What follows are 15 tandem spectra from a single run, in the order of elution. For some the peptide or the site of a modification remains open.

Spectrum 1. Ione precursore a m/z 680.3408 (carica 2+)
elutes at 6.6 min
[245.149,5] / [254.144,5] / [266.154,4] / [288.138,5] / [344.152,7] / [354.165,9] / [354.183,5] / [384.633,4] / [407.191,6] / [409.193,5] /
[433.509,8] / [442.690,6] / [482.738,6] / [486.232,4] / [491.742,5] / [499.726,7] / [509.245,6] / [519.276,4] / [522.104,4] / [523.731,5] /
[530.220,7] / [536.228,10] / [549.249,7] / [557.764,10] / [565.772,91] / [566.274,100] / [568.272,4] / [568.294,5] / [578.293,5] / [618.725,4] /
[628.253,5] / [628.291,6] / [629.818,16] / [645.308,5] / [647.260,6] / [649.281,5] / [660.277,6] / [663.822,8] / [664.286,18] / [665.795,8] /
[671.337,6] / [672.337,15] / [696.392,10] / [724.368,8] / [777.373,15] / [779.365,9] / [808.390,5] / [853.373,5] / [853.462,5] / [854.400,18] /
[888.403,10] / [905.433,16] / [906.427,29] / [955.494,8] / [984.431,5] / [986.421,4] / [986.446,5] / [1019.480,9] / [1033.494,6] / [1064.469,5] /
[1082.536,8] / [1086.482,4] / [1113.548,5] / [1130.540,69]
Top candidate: TKPQQLQEEMK [99%]
Explained peaks: 407.19 y3; 536.23 y4; 565.77 y9^2; 566.27 y9^2 iso1; 629.82 y10^2; 647.26 y5-NH3; 664.29 y5; 671.34 precursor-H2O^2; 696.39 b6; 777.37 y6; 888.40 y7-NH3; 905.43 y7; 1033.49 y8; 1082.54 b9; 1130.54 y9

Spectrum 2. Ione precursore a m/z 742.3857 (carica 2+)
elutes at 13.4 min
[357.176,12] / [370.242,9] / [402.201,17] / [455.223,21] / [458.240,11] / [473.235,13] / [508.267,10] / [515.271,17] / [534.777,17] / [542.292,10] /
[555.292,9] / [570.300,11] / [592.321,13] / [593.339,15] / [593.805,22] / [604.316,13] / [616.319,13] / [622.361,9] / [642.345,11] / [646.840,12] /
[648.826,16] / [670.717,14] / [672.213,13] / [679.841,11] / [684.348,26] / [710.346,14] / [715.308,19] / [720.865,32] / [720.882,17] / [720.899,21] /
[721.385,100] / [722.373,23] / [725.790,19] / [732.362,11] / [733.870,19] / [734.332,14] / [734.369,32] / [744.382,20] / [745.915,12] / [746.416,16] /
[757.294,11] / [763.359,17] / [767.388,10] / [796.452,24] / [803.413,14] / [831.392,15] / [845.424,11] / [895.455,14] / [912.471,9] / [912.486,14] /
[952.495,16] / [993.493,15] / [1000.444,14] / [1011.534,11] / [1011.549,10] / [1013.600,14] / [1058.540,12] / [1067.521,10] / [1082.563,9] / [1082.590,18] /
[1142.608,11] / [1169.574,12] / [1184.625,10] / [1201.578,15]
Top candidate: SNVTAVHK(+43.01)ANIMR [40%]
Explained peaks: 402.20 b4; 455.22 b5-H2O; 473.24 b5; 592.32 y10^2; 604.32 y5; 895.46 y7-NH3; 912.49 y7; 1011.55 y8; 1082.59 y9

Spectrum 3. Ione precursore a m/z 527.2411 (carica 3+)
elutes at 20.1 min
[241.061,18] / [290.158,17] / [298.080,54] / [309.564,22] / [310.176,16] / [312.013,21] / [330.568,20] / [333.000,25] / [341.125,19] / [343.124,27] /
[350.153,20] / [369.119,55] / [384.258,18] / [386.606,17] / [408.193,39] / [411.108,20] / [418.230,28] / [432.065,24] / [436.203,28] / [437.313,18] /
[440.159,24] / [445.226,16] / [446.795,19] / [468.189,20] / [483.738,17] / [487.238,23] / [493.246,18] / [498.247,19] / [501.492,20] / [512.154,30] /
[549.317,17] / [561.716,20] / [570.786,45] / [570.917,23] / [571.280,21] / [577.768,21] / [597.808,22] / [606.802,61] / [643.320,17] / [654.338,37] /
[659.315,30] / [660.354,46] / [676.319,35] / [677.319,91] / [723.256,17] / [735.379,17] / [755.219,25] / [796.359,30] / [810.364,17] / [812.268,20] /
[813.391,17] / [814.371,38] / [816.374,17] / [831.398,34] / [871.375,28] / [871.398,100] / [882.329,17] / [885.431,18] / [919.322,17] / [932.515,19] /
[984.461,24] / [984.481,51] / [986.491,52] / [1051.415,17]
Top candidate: C(+39.99)PGAAGVLGHHTEYK [75%]
Explained peaks: 241.06 b2; 298.08 b3; 310.18 y2; 341.13 a4; 369.12 b4; 436.20 y7^2; 440.16 b5; 445.23 int. LGHH; 483.74 y8-H2O^2; 570.79 y10^2; 659.32 y5-H2O; 677.32 y5; 796.36 y6-H2O; 814.37 y6; 871.40 y7; 984.48 y8

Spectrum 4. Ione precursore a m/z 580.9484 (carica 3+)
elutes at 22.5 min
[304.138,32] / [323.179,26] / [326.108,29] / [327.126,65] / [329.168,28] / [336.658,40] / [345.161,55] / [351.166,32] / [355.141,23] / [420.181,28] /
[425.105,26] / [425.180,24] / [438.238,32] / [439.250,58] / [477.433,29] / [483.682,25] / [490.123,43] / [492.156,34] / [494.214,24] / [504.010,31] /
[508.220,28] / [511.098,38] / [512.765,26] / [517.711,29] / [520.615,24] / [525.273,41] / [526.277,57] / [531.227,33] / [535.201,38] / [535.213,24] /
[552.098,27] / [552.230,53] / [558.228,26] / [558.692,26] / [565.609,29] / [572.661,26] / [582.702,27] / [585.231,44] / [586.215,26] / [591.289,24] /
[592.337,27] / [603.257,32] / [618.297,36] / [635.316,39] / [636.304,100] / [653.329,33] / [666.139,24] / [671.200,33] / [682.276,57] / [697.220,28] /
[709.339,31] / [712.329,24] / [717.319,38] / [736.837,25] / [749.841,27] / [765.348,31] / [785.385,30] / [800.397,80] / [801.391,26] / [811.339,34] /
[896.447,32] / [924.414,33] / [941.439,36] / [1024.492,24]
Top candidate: DKPDNFQ(-17.03)LFQSPHGK [25%] / DKPDN(-17.03)FQLFQSPHGK [5%]
Explained peaks, taking the likeliest candidate: 323.18 y3-H2O; 327.13 int. PDN; 438.24 y4; 512.77 y9^2; 525.27 y5; 552.23 b5-H2O; 635.32 y6-H2O; 636.30 y6-NH3; 653.33 y6; 717.32 b6; 800.40 y7; 811.34 b7-NH3; 896.45 y8-NH3; 924.41 b8-NH3; 941.44 b8; 1024.49 y9

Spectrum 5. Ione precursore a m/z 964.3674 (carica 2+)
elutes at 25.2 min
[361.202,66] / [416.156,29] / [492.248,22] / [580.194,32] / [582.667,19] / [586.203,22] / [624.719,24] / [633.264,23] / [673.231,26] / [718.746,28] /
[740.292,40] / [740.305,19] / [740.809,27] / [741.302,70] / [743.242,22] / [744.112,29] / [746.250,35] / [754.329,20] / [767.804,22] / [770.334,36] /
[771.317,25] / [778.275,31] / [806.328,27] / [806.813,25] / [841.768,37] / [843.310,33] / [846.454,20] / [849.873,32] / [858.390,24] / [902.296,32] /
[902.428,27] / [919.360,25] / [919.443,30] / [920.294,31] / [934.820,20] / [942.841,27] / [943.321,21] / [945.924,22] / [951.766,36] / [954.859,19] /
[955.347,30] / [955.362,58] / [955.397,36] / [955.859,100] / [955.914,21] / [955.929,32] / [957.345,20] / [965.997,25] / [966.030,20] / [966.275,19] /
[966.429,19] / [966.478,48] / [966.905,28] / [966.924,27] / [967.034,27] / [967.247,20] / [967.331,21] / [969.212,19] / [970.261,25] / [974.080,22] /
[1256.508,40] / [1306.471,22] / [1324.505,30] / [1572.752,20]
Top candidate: EGMMHSSC(+57.02)QQEMMDVK [50%]
Explained peaks: 361.20 y3; 492.25 y4; 580.19 b10-NH3^2; 586.20 b5; 673.23 b6; 718.75 b12^2; 740.31 y12^2; 740.81 y12^2 iso1; 841.77 b14^2; 902.30 b8-H2O; 920.29 b8; 955.36 precursor-H2O^2; 955.86 precursor-NH3^2; 1324.51 y11-H2O

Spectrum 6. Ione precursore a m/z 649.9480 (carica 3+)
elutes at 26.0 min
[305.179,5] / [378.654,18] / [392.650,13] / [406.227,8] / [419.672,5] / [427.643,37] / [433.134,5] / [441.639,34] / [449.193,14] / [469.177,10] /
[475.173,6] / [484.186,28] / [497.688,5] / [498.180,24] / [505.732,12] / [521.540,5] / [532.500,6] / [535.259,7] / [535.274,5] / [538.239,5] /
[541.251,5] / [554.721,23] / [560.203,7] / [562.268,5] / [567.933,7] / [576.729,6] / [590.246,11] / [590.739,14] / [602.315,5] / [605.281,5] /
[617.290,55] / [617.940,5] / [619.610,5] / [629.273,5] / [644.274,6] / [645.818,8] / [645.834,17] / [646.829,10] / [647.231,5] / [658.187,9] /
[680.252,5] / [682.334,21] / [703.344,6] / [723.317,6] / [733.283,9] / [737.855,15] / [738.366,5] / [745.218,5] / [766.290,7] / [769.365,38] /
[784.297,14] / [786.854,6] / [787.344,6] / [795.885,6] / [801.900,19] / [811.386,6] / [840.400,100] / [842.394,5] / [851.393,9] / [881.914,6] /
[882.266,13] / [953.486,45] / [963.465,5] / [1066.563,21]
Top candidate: SC(+57.02)KS(+79.97)DSHLLASFETGTK [99%]
Explained peaks: 305.18 y3; 392.65 b7-H3PO4^2; 406.23 y4; 433.13 b7-NH3^2; 441.64 b7^2; 449.19 b8-H3PO4^2; 498.18 b8^2; 505.73 b9-H3PO4^2; 535.27 y5; 541.25 b10-H3PO4^2; 554.72 b9^2; 560.20 b5-H3PO4; 590.25 b10^2; 602.32 y11^2; 617.29 precursor-H3PO4^3; 644.27 precursor-NH3^3; 645.83 y12^2; 647.23 b6-H3PO4; 658.19 b5; 682.33 y6; 703.34 y13^2; 737.86 y14-H3PO4^2; 745.22 b6; 769.37 y7; 784.30 b7-H3PO4; 786.85 y14^2; 801.90 y15-H3PO4^2; 840.40 y8; 842.39 y15-NH3^2; 881.91 y16-H3PO4^2; 882.27 b7; 953.49 y9; 1066.56 y10

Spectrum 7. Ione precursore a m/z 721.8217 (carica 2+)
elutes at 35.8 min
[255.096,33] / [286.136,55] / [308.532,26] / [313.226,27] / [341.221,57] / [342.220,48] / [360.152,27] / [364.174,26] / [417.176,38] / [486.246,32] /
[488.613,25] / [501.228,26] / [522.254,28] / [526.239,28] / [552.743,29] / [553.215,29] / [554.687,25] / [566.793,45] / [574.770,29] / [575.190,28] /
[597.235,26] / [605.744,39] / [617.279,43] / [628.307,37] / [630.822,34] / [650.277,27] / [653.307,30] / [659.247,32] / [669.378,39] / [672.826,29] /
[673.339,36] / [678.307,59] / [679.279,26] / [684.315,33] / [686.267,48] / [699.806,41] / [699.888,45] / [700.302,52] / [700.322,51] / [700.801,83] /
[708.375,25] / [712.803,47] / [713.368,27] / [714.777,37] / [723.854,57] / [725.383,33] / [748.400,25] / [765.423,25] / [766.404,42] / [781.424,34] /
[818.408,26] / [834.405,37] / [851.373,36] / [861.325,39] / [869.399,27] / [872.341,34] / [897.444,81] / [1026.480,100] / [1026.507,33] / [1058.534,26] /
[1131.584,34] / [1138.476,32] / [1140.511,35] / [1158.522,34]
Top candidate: DAVMEMN(-17.03)SIQPPK [35%]
Explained peaks: 286.14 b3; 341.22 y3; 417.18 b4; 659.25 b6-H2O; 669.38 y6; 748.40 y7-H2O; 766.40 y7; 861.33 b8; 897.44 y8; 1026.48 y9; 1140.51 y10-NH3

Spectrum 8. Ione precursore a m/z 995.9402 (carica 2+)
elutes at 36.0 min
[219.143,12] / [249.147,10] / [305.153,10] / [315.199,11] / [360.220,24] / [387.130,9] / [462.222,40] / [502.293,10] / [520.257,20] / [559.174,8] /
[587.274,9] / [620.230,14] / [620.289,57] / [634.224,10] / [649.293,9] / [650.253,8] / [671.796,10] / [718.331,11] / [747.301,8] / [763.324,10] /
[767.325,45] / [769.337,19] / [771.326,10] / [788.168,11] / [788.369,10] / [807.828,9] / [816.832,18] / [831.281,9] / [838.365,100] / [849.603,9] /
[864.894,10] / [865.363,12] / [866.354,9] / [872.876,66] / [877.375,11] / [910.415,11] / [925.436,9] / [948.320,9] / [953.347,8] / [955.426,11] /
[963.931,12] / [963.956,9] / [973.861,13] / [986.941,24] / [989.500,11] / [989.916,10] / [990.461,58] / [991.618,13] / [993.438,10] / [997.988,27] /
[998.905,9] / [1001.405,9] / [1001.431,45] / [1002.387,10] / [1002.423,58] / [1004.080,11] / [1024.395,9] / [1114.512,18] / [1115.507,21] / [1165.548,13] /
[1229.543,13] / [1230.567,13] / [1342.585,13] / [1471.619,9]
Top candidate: VFIC(+57.02)ENNLYAM(+15.99)GTSAER [99%]
Explained peaks: 219.14 a2; 360.22 b3; 462.22 y4; 520.26 b4; 620.29 y6; 649.29 b5; 671.80 y12^2; 763.32 b6; 767.33 y7; 807.83 y14-NH3^2; 838.37 y8; 872.88 y15^2; 877.38 b7; 986.94 precursor-H2O^2; 990.46 b8; 1001.43 y9; 1114.51 y10; 1115.51 y10 iso1; 1342.59 y12; 1471.62 y13

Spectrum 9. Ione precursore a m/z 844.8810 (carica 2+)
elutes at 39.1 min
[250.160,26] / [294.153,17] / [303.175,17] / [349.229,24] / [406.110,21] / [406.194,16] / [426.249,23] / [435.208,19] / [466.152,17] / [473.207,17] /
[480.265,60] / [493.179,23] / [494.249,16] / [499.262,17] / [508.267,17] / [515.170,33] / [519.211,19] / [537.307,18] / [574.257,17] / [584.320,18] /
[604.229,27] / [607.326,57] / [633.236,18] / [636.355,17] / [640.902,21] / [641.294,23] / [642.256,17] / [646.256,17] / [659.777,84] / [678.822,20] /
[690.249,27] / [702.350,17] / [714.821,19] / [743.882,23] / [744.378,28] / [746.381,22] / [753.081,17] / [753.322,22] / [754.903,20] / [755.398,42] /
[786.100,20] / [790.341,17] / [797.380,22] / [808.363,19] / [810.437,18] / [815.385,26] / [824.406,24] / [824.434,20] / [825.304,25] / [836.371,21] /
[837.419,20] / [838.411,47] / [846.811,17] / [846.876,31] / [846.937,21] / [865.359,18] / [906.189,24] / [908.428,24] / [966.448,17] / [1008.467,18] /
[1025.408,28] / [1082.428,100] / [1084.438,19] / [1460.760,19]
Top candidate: LAWHVGDFEDTDQR [50%]
Explained peaks: 294.15 int. HVG; 303.18 y2; 480.27 a4; 494.25 int. AWHV; 508.27 b4; 607.33 b5; 659.78 y11^2; 836.37 precursor-NH3^2; 908.43 b8-H2O; 1025.41 y8; 1082.43 y9

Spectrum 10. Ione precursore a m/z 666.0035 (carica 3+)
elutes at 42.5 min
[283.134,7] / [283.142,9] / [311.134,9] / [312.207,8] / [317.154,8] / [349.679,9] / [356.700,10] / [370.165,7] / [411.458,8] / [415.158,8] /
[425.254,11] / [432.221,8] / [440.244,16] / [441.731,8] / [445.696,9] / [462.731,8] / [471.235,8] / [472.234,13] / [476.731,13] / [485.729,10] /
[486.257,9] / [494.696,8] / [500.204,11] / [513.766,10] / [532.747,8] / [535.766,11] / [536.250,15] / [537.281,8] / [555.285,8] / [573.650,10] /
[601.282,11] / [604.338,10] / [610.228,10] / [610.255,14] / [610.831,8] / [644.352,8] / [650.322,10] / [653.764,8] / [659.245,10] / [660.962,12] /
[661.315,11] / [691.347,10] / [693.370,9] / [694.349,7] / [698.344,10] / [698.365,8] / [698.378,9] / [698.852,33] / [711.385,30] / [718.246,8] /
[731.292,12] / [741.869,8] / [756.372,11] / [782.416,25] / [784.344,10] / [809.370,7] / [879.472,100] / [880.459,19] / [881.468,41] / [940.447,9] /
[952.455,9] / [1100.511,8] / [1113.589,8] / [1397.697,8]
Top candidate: VGLN(-17.03)FSPGQSFPASQAHLR [35%]
Explained peaks: 425.25 y3; 440.24 y8^2; 513.77 y9^2; 601.28 b6; 693.37 y6-H2O; 694.35 y6-NH3; 698.34 b7; 698.37 y13^2; 711.39 y6; 741.87 y14^2; 782.42 y7; 879.47 y8; 940.45 y18-NH3^2; 952.46 b10-H2O; 1100.51 b11-NH3; 1113.59 y10

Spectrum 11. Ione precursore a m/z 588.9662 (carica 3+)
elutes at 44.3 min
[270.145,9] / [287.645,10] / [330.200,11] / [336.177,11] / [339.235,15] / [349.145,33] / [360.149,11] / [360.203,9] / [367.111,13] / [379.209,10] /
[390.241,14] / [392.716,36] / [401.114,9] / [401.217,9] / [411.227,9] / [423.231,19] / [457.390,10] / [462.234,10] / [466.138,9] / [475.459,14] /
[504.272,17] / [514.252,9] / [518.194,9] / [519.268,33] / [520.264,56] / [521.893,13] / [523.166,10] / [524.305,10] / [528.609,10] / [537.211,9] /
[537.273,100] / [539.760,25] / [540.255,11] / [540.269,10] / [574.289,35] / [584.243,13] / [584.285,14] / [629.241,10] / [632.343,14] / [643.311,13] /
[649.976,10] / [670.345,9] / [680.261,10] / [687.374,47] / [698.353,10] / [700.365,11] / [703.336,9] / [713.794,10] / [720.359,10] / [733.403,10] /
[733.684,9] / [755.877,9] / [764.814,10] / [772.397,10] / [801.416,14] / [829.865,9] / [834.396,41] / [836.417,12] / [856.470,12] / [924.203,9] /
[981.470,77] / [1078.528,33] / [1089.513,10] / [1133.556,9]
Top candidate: unassigned

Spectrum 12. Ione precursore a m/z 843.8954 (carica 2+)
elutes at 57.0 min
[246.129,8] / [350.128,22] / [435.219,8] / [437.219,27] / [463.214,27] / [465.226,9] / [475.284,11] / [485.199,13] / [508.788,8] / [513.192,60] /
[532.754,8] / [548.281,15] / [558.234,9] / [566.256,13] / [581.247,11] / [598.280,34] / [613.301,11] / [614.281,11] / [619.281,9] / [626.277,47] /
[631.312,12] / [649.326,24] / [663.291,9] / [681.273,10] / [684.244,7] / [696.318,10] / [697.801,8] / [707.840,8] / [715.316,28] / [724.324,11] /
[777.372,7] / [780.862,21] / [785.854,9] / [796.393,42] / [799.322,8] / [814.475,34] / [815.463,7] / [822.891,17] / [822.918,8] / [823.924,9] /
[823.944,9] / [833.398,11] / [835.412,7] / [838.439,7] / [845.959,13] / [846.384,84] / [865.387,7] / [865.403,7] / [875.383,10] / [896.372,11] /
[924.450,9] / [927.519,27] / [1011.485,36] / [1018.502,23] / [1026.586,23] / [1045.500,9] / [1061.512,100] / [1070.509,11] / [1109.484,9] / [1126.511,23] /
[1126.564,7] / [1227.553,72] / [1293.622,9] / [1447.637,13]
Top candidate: no reliable match

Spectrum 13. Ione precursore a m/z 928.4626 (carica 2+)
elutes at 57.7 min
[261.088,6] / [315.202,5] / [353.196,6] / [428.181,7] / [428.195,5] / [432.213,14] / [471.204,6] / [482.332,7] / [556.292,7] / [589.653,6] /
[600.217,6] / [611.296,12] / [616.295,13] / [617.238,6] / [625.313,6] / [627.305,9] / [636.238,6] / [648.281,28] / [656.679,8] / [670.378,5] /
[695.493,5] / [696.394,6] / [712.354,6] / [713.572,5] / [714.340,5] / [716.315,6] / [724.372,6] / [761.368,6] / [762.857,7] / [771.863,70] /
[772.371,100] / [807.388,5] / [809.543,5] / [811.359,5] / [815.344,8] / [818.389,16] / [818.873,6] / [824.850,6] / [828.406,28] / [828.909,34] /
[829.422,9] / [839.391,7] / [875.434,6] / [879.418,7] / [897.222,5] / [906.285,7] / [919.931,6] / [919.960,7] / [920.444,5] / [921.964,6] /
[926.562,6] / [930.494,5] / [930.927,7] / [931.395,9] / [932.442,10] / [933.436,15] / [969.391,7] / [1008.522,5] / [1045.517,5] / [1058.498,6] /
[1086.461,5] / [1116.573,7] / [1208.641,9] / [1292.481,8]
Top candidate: SLLPVDDAINGLSEEQR [99%]
Explained peaks: 432.21 y3; 611.30 int. PVDDAI; 616.30 y11^2; 648.28 y5; 714.34 y13-H2O^2; 761.37 y6; 762.86 y14-H2O^2; 771.86 y14^2; 772.37 y14^2 iso1; 818.39 y7; 828.41 y15^2; 828.91 y15^2 iso1; 919.96 precursor-NH3^2; 932.44 y8; 1045.52 y9; 1116.57 y10; 1208.64 b12

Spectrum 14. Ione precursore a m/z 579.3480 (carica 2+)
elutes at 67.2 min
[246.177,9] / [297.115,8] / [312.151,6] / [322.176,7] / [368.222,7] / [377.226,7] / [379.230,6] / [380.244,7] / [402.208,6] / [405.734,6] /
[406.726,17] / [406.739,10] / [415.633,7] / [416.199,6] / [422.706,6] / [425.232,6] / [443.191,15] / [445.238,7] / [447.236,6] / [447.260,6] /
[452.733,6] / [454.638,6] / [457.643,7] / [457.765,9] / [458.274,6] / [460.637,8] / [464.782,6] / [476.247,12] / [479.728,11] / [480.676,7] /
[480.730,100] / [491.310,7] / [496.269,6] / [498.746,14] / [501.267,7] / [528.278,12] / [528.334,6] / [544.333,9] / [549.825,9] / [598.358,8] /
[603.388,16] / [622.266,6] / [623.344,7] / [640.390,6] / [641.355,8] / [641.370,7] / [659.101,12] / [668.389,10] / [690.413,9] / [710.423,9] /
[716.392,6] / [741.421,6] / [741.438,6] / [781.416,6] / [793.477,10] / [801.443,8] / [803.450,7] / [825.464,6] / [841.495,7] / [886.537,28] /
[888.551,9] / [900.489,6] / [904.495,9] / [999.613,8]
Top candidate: ASLLT(-18.01)SLMLVK [85%]
Explained peaks: 246.18 y2; 491.31 y9-H2O^2; 603.39 y5; 668.39 b7; 690.41 y6; 781.42 b8-H2O; 886.54 y8; 999.61 y9

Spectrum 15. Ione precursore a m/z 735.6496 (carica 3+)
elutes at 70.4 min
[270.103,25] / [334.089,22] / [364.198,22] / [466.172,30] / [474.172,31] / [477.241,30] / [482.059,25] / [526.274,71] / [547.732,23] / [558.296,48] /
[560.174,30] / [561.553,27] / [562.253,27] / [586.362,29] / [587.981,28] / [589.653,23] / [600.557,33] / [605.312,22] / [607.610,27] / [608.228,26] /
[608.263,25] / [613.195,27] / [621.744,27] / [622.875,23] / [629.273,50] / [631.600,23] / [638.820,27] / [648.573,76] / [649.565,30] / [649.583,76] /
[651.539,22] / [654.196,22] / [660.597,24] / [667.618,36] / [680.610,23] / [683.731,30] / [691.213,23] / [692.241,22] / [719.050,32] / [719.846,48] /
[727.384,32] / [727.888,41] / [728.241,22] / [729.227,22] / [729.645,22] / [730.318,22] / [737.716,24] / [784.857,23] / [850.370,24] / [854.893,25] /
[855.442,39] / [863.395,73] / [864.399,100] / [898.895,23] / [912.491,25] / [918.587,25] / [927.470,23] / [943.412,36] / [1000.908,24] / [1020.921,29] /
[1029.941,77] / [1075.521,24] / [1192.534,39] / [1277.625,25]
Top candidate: FGN(+0.98)C(+57.02)GTEYC(+57.02)LFQHILC(+57.02)GK [75%] / FGNC(+57.02)GTEYC(+57.02)LFQHILC(+57.02)GK via the M+1 peak [10%]
Explained peaks, taking the likeliest candidate: 364.20 y6^2; 477.24 y4; 526.27 int. LFQH; 558.30 y9^2; 667.62 y16^3; 719.85 y11^2; 727.38 y6; 729.65 precursor-H2O^3; 854.89 y14-NH3^2; 855.44 y7; 863.40 y14^2; 943.41 y15^2; 1000.91 y16^2; 1020.92 b17-H2O^2; 1029.94 b17^2

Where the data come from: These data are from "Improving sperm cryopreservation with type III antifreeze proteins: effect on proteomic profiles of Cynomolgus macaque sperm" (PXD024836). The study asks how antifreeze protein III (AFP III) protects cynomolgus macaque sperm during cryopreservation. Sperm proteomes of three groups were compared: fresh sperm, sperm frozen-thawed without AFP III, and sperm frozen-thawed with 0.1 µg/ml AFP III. Sample conditions: organism: Macaca fascicularis; material: sperm. Proteins were subjected to digestion with trypsin. Instrument for these spectra: timsTOF Pro.